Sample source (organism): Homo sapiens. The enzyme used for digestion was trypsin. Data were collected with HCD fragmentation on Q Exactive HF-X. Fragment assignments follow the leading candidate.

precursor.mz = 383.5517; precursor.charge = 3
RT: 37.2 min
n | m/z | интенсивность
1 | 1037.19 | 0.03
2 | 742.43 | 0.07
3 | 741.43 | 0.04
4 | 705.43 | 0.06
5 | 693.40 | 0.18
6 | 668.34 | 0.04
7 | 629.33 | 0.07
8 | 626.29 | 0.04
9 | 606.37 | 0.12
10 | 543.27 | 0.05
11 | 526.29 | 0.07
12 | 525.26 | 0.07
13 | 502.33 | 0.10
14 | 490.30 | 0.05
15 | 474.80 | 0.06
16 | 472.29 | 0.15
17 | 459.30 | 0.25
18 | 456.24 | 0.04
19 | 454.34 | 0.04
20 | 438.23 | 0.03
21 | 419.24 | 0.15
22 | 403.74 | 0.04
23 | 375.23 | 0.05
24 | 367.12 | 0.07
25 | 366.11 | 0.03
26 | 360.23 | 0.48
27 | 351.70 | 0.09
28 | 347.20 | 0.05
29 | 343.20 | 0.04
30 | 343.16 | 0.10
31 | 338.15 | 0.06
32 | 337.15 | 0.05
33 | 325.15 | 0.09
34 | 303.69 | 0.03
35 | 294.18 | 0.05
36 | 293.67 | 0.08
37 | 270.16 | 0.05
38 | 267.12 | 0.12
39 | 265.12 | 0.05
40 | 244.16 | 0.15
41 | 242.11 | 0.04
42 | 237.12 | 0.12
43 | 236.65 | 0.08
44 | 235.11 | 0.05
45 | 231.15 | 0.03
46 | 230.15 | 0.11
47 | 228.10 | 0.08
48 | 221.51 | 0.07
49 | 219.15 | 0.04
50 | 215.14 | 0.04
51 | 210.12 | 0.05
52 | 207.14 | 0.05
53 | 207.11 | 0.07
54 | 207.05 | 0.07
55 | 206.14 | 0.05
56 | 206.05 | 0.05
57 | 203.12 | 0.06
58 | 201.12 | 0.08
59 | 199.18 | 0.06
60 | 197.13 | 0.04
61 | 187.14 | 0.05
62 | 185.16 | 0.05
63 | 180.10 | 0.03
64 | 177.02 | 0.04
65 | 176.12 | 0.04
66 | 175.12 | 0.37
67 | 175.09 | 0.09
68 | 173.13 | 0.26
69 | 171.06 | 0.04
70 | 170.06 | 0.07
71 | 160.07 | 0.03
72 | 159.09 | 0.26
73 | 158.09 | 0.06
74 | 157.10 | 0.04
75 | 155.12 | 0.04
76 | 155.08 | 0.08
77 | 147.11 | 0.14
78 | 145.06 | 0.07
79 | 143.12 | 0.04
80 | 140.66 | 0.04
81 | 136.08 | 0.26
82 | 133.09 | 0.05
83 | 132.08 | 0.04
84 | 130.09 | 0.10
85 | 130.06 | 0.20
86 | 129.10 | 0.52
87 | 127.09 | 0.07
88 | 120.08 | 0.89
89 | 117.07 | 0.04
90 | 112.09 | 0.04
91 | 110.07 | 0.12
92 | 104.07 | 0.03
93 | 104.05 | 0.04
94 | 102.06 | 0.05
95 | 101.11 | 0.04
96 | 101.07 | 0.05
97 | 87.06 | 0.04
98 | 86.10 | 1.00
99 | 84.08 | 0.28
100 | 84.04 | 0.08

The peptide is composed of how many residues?
Residues: 11.

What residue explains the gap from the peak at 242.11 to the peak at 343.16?
The interval measures 101.05 and matches threonine (T), residue mass 101.05.

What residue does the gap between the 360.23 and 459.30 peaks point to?
The spacing comes out at 99.07. That corresponds to valine (V), residue mass 99.07.

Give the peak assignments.
175.12 is y1 +R | 360.23 is y3 +GK | 459.30 is y4 +V | 230.15 is y4²⁺ | 606.37 is y5 +F | 303.69 is y5²⁺ | 693.40 is y6 +S | 347.20 is y6²⁺ | 403.74 is y7²⁺ +L | 526.29 is y10²⁺ +GST | 155.08 is b2 +PG | 242.11 is b3 +S | 343.16 is b4 +T | 456.24 is b5 +L | 543.27 is b6 +S | 158.09 is y1-NH3 | 343.20 is y3-NH3 | 325.15 is b4-H2O | 438.23 is b5-H2O | 525.26 is b6-H2O | 127.09 is a2 | 117.07 is int GS-CO | 129.10 is int VG-CO | 145.06 is int GS | 157.10 is int VG | 173.13 is int LS-CO | 187.14 is int TL-CO | 197.13 is int TL-H2O | 201.12 is int LS | 207.11 is int SF-CO | 215.14 is int TL | 235.11 is int SF | 84.08 is Imm-K-NH3 | 86.10 is Imm-L/I | 101.11 is Imm-K | 112.09 is Imm-R-NH3 | 120.08 is Imm-F

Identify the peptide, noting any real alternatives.
  PGSTLSFVGKR (prob. 99%)

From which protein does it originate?
Telomerase RNA component interacting RNase (TRIR, Q9BQ61), residues 109 to 119.

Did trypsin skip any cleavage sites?
The missed-cleavage count is 1, with no cut after K10.